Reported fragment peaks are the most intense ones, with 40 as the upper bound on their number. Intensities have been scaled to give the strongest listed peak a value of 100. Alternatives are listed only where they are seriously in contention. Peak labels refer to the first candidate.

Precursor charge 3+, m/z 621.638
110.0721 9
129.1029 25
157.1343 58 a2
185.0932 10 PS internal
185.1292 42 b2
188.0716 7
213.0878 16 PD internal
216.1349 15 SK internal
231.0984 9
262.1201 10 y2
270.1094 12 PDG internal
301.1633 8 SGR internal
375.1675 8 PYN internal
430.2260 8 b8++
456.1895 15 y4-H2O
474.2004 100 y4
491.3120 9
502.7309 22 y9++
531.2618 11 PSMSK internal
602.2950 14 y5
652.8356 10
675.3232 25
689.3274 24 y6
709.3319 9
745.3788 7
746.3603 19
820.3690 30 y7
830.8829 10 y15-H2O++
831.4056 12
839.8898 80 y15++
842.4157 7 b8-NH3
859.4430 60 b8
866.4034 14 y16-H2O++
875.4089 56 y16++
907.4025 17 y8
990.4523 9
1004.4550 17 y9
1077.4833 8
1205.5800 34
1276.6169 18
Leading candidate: IASGRPYNPSMSKPDGW (0.99)
PTMs: none; Formula: C82H123N23O25S; Matched intensity: 76%; Organism: Homo sapiens

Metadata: Origin (species): Homo sapiens. How were the ions fragmented? By HCD.